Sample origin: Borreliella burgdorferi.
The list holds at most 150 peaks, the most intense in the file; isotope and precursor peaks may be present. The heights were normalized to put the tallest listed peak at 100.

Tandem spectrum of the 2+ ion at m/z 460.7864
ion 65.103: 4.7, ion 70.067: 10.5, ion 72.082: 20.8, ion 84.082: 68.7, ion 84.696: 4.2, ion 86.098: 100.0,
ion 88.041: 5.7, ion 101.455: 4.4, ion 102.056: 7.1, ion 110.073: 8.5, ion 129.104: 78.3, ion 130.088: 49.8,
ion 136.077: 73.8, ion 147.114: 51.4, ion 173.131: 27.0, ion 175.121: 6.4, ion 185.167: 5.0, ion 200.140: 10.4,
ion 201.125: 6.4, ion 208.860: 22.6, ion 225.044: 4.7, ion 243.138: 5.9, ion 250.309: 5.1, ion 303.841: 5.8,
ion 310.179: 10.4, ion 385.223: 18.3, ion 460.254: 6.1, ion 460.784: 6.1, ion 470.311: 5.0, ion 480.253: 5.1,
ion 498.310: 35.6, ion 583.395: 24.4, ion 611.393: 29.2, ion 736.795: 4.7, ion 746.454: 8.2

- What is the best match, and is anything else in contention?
  [Acetyl]-TVRVIYK
Confidence in the match: firm, 99%

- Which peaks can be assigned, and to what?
  86.098 is Imm-L/I; 129.104 is y1-H2O; 136.077 is Imm-Y; 84.082 is Imm-K-NH3; 147.114 is y1; 130.088 is y1-NH3; 498.310 is b4; 611.393 is b5; 583.395 is a5; 72.082 is Imm-V; 310.179 is y2; 460.784 is prec++; 243.138 is b2; 470.311 is a4

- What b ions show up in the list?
  b2, b4 and b5.

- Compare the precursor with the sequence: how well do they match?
  Calculation gives m/z 460.7818, hence an error of +9.9 ppm.

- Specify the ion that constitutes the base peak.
  m/z 86.098 is Imm-L/I: the immonium ion of leucine or isoleucine.